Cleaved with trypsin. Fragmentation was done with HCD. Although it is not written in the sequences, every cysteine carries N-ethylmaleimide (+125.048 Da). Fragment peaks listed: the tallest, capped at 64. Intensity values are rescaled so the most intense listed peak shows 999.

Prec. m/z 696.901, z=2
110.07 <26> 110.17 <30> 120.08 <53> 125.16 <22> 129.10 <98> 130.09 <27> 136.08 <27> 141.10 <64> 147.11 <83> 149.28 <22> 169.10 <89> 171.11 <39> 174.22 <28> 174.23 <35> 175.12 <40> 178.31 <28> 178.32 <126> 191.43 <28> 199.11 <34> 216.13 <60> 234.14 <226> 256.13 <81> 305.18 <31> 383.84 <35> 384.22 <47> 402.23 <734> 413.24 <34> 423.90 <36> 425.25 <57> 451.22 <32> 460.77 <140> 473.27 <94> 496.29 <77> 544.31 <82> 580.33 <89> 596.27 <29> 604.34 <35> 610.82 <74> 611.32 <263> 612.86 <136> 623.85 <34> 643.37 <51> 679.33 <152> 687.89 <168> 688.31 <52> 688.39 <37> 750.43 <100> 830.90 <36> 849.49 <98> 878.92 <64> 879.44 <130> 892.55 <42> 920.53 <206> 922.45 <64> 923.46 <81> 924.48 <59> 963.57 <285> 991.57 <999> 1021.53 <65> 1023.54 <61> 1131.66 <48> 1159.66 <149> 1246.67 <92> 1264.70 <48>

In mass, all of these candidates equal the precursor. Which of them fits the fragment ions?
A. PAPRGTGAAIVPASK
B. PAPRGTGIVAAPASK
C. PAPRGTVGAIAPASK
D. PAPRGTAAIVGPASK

Pick B, PAPRGTGIVAAPASK. The b and y ions that match come to 12 for A, 20 for B, 15 for C and 12 for D.

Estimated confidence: firm, 99%
Labelled peaks: y1-H2O at 129.10 | y1-NH3 at 130.09 | a2 at 141.10 | y1 at 147.11 | b2 at 169.10 | GI internal at 171.11 | y2-H2O at 216.13 | y2 at 234.14 | PAS internal at 256.13 | y3 at 305.18 | y4-H2O at 384.22 | y4 at 402.23 | b9++ at 425.25 | b10++ at 460.77 | y5 at 473.27 | b11++ at 496.29 | y6 at 544.31 | b6 at 580.33 | y13-NH3++ at 604.34 | y13++ at 612.86 | b14++ at 623.85 | y7 at 643.37 | precursor-H2O++ at 687.89 | precursor-NH3++ at 688.39 | b8 at 750.43 | b9 at 849.49 | b10 at 920.53 | a11 at 963.57 | b11 at 991.57 | a13 at 1131.66 | b13 at 1159.66 | b14 at 1246.67